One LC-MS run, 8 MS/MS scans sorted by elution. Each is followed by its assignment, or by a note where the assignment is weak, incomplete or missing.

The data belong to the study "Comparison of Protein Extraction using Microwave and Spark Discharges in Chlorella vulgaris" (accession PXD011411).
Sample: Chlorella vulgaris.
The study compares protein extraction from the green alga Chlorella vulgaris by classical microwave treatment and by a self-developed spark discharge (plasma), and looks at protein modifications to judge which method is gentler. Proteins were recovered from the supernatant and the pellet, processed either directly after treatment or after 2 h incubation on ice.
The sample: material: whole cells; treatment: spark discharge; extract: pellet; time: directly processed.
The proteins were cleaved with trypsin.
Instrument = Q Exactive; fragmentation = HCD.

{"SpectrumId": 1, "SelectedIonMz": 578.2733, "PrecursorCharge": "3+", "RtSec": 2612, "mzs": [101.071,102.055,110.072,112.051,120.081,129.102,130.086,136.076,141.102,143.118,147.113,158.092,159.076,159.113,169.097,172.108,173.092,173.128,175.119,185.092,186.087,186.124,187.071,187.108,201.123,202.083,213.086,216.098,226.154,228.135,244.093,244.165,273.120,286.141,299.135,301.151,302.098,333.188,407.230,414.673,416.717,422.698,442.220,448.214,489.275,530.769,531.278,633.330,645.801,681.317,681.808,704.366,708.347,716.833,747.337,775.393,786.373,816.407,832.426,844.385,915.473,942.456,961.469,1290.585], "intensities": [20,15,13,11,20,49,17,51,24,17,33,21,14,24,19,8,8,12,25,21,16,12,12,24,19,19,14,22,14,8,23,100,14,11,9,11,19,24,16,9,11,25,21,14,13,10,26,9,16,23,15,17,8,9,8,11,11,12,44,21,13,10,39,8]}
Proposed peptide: VSNAADDVEGAAK[Carbamidomethyl]DTGR (confidence 0.85)
Theoretical neutral mass: 1731.8024 Da
Neutral mass: 1731.798 Da
Annotation: 832.426: y8+, 961.469: y9+, 175.119: y1+, 159.113: a2+, 187.108: b2+, 333.188: y3+, 681.317: y13++, 216.098: y4-NH3++, 158.092: y1-NH3+, 302.098: int ADD, 169.097: b2-H2O+, 704.366: y6+, 645.801: y12++, 102.055: imm E, 448.214: y4+, 273.120: int SNA, 416.717: y8++, 301.151: b3+, 286.141: int VEG, 530.769: y10++, 716.833: y14++, 633.330: y5+, 1290.585: y12+

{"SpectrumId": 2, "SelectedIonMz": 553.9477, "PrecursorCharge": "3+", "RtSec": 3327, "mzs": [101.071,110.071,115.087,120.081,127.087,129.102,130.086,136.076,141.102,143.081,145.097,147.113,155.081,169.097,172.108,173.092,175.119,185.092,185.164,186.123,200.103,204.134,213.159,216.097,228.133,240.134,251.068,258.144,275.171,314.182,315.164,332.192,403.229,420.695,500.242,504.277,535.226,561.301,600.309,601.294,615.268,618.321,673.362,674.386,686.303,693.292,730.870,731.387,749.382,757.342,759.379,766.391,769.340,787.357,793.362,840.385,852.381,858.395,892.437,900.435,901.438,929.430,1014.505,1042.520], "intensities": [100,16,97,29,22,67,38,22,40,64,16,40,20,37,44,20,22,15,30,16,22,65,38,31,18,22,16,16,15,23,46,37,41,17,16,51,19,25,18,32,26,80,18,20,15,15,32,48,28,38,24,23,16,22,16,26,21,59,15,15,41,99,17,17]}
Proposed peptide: no reliable match
Neutral mass: 1658.821 Da

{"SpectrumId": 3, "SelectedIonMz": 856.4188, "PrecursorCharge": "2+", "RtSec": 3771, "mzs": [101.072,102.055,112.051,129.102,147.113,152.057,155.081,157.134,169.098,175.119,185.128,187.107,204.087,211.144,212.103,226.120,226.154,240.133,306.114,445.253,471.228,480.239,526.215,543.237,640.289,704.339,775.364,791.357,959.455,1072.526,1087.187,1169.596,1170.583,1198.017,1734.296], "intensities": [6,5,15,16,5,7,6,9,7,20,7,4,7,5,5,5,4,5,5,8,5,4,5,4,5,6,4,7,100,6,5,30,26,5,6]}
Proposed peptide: ALEDNPLPASSGN[Deamidated]GNVR (confidence 0.95)
Theoretical neutral mass: 1710.8173 Da
Protein: Carbamoyl phosphate synthase arginine-specific large chain, chloroplastic (D9Q98_008071, A0A9D4YTS2)
Residues: 727-743
Neutral mass: 1710.823 Da
Annotation: 959.455: y10+, 1169.596: y12+, 175.119: y1+, 157.134: a2+, 445.253: y4+, 791.357: y8+, 185.128: b2+, 169.098: int PA, 1072.526: y11+, 704.339: y7+, 211.144: int PL, 212.103: int NP, 526.215: b5-NH3+, 102.055: imm E, 471.228: y10-H2O++, 640.289: b6+, 543.237: b5+, 480.239: y10++

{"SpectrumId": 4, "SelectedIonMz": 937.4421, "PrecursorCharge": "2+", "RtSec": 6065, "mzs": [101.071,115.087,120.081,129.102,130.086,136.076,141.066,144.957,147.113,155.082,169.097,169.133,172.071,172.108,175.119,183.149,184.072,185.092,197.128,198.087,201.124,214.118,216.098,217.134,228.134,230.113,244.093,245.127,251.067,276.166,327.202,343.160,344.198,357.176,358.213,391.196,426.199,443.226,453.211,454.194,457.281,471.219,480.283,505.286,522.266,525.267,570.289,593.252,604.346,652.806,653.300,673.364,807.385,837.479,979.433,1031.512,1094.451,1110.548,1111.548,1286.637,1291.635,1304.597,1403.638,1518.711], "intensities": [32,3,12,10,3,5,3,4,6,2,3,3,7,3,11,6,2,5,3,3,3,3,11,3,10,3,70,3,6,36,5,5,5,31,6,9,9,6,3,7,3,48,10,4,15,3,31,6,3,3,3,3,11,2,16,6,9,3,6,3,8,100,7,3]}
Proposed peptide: [Carbamidomethyl]-ADLNVPLDGDTISDDTR (confidence 0.70)
Neutral mass: 1872.870 Da
Annotation: 1304.597: y12+, 244.093: b2+, 471.219: b4+, 276.166: y2+, 101.071: a1+, 570.289: b5+, 357.176: b3+, 979.433: y9+, 216.098: a2+, 175.119: y1+, 807.385: y7+, 228.134: int LN, 391.196: y3+, 1094.451: y10+, 454.194: b4-NH3+, 443.226: a4+, 593.252: y5+, 327.202: int LNV, 343.160: int DLN, 652.806: y12++, 197.128: int VP, 169.133: int VP-CO, 214.118: int NV, 453.211: b4-H2O+, 201.124: int IS

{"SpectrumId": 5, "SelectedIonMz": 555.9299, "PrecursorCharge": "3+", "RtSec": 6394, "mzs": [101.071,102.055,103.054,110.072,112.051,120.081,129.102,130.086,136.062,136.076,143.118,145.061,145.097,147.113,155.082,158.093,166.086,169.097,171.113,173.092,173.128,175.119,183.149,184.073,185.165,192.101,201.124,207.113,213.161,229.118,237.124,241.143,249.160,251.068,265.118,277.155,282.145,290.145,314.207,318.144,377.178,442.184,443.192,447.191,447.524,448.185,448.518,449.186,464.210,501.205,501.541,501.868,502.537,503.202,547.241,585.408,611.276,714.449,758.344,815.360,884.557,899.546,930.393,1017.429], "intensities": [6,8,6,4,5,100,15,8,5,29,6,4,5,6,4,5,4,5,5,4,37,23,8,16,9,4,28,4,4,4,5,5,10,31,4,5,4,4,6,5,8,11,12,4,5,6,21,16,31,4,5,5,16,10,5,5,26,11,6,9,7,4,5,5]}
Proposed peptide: SIIYTASN[Deamidated]GFFSSDR (confidence 0.99)
Theoretical neutral mass: 1664.7682 Da
Protein: Alpha-1,4 glucan phosphorylase (D9Q98_003955, A0A9D4YXN2)
Residues: 887-901
Neutral mass: 1664.768 Da
Annotation: 120.081: imm F, 173.128: a2+, 464.210: y4+, 136.076: imm Y, 201.124: b2+, 611.276: y5+, 175.119: y1+, 249.160: int IY-CO, 815.360: y7+, 377.178: y3+, 758.344: y6+, 314.207: b3+, 930.393: y8+, 237.124: int YT-CO, 158.093: y1-NH3+, 277.155: int IY, 1017.429: y9+, 145.097: int TA-CO, 290.145: y2+, 173.092: int TA, 155.082: int TA-H2O, 265.118: int YT

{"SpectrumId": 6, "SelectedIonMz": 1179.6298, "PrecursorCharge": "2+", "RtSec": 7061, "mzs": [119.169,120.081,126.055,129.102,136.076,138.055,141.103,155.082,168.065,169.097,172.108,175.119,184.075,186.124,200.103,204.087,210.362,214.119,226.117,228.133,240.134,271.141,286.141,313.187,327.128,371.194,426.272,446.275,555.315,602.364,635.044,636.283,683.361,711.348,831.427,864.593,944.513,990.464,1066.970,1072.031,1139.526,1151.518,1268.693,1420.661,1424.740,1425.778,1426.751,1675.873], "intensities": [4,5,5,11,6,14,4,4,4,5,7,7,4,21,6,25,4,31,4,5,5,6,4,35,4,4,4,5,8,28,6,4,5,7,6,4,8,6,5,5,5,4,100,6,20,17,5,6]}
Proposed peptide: NVVLEQSYGVPQVINDGVSIAR picked at isotope +1 (confidence 0.99)
Theoretical neutral mass: 2356.2387 Da
Protein: Uncharacterized protein (D9Q98_004118, A0A9D4TRC5)
Residues: 67-88
Neutral mass: 2357.245 Da (M+1 peak)
Annotation: 1268.693: y12+, 313.187: b3+, 214.119: b2+, 602.364: y6+, 186.124: a2+, 555.315: b5+, 944.513: y9+, 175.119: y1+, 831.427: y8+, 136.076: imm Y, 228.133: int QV, 446.275: y4+, 683.361: b6+, 226.117: int PQ, 371.194: int LEQ, 426.272: b4+

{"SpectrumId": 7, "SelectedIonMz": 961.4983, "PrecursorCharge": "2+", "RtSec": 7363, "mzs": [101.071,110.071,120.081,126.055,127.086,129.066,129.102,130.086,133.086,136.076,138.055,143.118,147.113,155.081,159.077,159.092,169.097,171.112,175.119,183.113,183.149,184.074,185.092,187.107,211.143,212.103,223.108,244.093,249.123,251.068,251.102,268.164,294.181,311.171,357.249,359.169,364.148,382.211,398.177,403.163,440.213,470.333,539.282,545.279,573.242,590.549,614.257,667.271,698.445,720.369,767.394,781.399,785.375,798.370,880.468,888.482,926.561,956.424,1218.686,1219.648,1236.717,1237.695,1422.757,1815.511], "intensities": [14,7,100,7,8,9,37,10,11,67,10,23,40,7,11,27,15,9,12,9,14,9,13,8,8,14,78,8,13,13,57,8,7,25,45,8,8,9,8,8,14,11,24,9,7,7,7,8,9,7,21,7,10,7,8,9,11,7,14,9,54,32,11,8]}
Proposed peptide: SYFTDAPNVEVVEIPIK picked at isotope +1 (confidence 0.95)
Theoretical neutral mass: 1919.9880 Da
Protein: Agmatine deiminase (D9Q98_001484, A0A9D4Z2R3)
Residues: 150-166
Neutral mass: 1920.982 Da (M+1 peak)
Annotation: 120.081: imm F, 223.108: a2+, 136.076: imm Y, 251.102: b2+, 1236.717: y11+, 357.249: y3+, 147.113: y1+, 129.102: y1-H2O+, 311.171: int PNV, 539.282: int PNVEV, 169.097: int AP, 212.103: int PN, 183.149: int IP-CO, 440.213: int PNVE, 249.123: int FT, 926.561: y8+, 470.333: y4+, 130.086: y1-NH3+, 698.445: y6+, 382.211: int APNV, 364.148: int FTD, 211.143: int IP, 398.177: b3+, 667.271: b6-H2O+

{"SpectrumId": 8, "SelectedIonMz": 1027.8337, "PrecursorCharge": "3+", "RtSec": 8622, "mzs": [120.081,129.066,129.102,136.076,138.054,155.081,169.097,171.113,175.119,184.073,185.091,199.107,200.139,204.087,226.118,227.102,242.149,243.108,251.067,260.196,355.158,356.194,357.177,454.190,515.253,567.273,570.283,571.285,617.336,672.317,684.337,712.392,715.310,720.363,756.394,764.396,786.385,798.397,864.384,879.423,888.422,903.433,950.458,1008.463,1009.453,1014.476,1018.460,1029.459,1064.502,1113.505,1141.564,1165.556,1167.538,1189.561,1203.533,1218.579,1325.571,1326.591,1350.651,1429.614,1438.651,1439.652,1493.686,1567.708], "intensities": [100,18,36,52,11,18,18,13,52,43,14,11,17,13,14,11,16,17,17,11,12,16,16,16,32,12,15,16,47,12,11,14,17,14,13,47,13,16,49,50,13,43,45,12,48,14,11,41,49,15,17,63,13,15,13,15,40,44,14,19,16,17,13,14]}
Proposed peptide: GANLSGANLENVNLFGALC[Carbamidomethyl]TNADFSGANLR picked at isotope +1 (confidence 0.90)
Theoretical neutral mass: 3079.4781 Da
Protein: Uncharacterized protein (D9Q98_006680, A0A9D4TKM9)
Residues: 101-130
Neutral mass: 3080.479 Da (M+1 peak)
Annotation: 120.081: imm F, 1165.556: y11+, 175.119: y1+, 879.423: y8+, 1064.502: y10+, 764.396: y7+, 617.336: y6+, 950.458: y9+, 1325.571: y12+, 129.066: b2+, 243.108: b3+, 1439.652: y13+ M+1, 356.194: b4+, 1438.651: y13+, 242.149: int GAL, 798.397: b9+, 357.177: int NLE, 571.285: b7+, 1189.561: y22-H2O++, 1350.651: b14-NH3+